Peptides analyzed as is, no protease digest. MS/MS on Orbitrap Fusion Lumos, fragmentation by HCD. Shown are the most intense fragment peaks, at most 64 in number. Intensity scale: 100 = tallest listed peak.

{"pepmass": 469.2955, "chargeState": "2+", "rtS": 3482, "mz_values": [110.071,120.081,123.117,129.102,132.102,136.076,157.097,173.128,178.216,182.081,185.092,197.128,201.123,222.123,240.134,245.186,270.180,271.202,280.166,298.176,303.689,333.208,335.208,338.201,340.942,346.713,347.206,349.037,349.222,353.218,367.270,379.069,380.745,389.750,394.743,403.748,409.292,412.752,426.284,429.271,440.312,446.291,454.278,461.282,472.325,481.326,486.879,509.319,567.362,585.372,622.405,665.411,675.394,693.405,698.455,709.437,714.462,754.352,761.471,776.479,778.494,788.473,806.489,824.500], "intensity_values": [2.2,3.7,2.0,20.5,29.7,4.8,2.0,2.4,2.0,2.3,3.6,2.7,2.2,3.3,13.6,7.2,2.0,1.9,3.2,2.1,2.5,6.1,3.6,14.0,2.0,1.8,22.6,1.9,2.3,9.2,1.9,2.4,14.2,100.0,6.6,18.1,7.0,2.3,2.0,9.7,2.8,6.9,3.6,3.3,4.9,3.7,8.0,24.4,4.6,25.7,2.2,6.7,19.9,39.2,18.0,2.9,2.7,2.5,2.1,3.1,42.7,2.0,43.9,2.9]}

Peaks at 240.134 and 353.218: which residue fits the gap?
That is a gap of 113.084, so it matches leucine or isoleucine (L/I) (residue mass 113.084).

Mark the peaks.
ion	m/z
y1	132.102
PS-CO internal	157.097
SI-CO internal	173.128
PS internal	185.092
SI internal	201.123
b2-H2O	222.123
b2	240.134
y2	245.186
PSI-H2O internal	280.166
PSI internal	298.176
b5 2+	303.689
b3-H2O	335.208
b6-H2O 2+	338.201
b6 2+	347.206
b3	353.218
b7-H2O 2+	394.743
b7 2+	403.748
y4	429.271
IRPS internal	454.278
a4	481.326
b4	509.319
y5-H2O	567.362
y5	585.372
a6	665.411
b6-H2O	675.394
b6	693.405
y6	698.455
a7	778.494
b7-H2O	788.473
b7	806.489

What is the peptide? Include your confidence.
1. [Gln->pyro-Glu]-QKIRPSIL (99%)

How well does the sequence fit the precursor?
Error +0.8 ppm vs. calculated m/z 469.2951.